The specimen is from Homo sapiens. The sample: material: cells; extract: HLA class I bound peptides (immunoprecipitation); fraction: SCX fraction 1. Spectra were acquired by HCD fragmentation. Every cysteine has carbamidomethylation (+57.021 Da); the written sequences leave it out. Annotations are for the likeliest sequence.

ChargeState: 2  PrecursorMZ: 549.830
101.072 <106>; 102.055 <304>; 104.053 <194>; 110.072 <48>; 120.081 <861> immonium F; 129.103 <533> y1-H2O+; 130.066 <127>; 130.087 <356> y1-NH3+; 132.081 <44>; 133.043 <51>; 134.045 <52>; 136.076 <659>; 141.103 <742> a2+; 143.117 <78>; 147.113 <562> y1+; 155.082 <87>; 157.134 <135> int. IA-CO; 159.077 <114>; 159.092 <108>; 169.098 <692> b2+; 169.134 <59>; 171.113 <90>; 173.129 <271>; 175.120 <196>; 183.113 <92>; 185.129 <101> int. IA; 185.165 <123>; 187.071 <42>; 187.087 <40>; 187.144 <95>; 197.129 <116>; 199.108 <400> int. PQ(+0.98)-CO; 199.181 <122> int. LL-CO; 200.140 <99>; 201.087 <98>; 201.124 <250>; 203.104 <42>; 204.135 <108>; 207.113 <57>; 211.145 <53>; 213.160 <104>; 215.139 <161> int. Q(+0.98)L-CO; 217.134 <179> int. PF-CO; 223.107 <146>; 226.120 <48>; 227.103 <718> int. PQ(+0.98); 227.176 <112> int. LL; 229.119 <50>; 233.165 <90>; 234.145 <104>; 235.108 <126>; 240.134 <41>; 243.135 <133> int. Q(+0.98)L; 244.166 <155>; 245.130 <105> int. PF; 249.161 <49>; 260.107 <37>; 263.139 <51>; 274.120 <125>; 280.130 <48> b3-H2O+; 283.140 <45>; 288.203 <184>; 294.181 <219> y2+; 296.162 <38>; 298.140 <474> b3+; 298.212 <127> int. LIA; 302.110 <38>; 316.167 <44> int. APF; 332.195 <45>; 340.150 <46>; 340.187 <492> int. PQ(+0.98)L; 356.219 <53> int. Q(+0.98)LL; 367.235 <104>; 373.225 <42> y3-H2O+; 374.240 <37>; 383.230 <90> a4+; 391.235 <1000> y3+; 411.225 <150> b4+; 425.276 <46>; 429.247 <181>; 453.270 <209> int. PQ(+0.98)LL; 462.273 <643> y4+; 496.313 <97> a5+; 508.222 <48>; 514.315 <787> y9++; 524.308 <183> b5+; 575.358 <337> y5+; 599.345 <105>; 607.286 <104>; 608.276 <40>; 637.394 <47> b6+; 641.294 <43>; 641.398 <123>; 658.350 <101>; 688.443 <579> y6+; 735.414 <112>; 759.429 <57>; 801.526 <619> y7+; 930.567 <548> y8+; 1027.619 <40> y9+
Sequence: APQ(+0.98)LLIAPFK
How sure: 99%
Molecular formula: C54H87N11O13; Theoretical neutral mass: 1097.6485 Da; Intensity explained: 66%; Bonds covered: 9 of 9; From protein: Prolyl 4-hydroxylase subunit alpha-2 (P4HA2, O15460); Residues: 319-328; Protein's organism: Homo sapiens